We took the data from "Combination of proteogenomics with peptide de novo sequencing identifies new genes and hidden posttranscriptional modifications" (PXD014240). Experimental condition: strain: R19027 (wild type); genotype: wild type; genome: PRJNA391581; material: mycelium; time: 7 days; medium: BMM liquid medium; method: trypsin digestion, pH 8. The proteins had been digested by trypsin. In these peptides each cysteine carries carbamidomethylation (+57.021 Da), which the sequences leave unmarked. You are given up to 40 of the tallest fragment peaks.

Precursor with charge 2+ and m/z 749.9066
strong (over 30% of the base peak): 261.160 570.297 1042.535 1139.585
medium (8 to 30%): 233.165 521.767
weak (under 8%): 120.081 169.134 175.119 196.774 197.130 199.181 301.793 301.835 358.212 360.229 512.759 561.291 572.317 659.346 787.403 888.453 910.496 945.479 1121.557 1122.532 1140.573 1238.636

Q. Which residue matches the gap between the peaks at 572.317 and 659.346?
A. The gap is 87.029, which matches serine (S), residue mass 87.032.

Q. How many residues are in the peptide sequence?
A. 14 amino acid residues.

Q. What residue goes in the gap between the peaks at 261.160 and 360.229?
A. Gap 99.069: valine (V), residue mass 99.068.

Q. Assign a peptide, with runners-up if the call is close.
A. IFVPPGTQSPAQTR 99%

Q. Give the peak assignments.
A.
ion	m/z
y11++	570.297
y11	1139.585
b2	261.160
y10	1042.535
a2	233.165
y10++	521.767
y9	945.479
y6	659.346
y5	572.317
y11-H2O++	561.291
y7	787.403
y8	888.453
imm. F	120.081
int VP-CO	169.134
y12	1238.636
b3	360.229
int VP	197.130
y10-H2O++	512.759
y11-H2O	1121.557
y1	175.119

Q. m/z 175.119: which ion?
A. At m/z 175.119: y1, corresponding to the last residue (R), charge 1+.